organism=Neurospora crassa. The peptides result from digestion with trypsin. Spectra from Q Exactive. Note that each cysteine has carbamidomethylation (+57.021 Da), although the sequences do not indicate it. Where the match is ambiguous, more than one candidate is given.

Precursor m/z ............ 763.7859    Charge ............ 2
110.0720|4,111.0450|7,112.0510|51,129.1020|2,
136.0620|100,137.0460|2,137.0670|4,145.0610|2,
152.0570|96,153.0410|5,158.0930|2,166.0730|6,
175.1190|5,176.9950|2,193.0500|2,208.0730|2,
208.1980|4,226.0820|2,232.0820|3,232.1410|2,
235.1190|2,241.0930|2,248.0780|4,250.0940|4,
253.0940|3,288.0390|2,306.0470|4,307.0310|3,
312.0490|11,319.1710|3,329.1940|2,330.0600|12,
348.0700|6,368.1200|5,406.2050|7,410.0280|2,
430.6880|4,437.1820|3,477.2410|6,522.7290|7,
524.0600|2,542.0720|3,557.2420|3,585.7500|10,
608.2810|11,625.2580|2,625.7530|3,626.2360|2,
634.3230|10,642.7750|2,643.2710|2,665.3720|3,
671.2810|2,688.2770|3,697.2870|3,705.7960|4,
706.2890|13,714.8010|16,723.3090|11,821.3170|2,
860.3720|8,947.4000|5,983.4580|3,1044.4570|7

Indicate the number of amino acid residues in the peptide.
The peptide is 15 residues long.

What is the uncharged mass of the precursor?
1525.557 Da, the result of (m/z minus 1.00728) times 2.

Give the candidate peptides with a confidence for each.
SGNGS(ph)PSHDMASSGR (confidence 99%)

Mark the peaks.
ion	m/z
imm(H)	110.0720
b2	145.0610
y1-NH3	158.0930
y1	175.1190
y2	232.1410
b3-H2O	241.0930
y3	319.1710
y4	406.2050
y8 2+	430.6880
y5	477.2410
y10 2+	522.7290
y11-H3PO4 2+	557.2420
y12-H3PO4 2+	585.7500
y6	608.2810
y13-H3PO4 2+	642.7750
y13-H3PO4 2+ isotope	643.2710
y14-H3PO4 2+	671.2810
b8-H3PO4	706.2890
p-H3PO4 2+	714.8010
y7	723.3090
b9-H3PO4	821.3170
y8	860.3720
y9	947.4000
y10	1044.4570

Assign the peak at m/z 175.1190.
m/z: 175.1190 | Ion: y1 | Description: the last residue (R), charge 1+

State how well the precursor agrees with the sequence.
From the calculated m/z, 763.7881, an error of -2.9 ppm follows.

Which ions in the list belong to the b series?
b2.